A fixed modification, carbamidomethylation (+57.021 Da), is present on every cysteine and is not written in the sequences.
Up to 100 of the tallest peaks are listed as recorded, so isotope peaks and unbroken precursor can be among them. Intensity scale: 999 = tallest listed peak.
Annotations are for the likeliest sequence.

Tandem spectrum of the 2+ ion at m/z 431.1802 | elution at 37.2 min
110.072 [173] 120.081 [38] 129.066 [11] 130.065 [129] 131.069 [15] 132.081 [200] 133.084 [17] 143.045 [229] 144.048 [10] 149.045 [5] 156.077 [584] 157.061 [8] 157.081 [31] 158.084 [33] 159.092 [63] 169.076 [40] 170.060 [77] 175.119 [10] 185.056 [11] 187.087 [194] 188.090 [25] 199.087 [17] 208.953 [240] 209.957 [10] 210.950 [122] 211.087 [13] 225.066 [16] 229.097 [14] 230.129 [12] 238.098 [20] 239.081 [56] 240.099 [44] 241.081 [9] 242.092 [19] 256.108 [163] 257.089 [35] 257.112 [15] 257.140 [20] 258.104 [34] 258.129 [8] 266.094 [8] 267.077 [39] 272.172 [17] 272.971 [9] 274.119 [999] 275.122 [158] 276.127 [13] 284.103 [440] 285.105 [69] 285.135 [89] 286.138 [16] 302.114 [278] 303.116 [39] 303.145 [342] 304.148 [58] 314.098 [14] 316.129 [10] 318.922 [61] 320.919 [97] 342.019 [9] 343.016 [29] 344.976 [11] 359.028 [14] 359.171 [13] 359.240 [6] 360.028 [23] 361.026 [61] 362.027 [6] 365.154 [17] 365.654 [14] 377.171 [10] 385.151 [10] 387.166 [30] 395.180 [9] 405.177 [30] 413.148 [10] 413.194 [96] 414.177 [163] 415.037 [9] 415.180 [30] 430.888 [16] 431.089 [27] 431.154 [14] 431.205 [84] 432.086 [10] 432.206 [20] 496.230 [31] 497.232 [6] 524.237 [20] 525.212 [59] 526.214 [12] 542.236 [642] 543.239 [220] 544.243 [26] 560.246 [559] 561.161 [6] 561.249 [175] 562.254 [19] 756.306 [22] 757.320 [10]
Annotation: 156.077 [y1 +H]; 303.145 [y2 +F]; 560.246 [y4 +EQ]; 302.114 [b2 +DW]; 285.135 [y2-H2O]; 413.194 [y3-H2O]; 414.177 [y3-NH3]; 542.236 [y4-H2O]; 365.154 [y5-NH3²⁺]; 284.103 [b2-H2O]; 413.148 [b3-H2O]; 274.119 [a2]; 316.129 [internal-WE]; 387.166 [internal-EQF-H2O]; 405.177 [internal-EQF]; 110.072 [imm. H]; 120.081 [imm. F]; 159.092 [imm. W]; 157.081 [y1 iso1]; 275.122 [a2 iso1]; 276.127 [a2 iso2]; 285.105 [b2-H2O iso1]; 286.138 [y2-H2O iso1]; 303.116 [b2 iso1]; 304.148 [y2 iso1]; 365.654 [y5-NH3²⁺ iso1]; 415.180 [y3-NH3 iso1]; 543.239 [y4-H2O iso1]; 544.243 [y4-H2O iso2]; 561.249 [y4 iso1]; 562.254 [y4 iso2]
Interpretation: DWEQFH
Certainty: weak

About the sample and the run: Derived from Homo sapiens. Fragmented by HCD.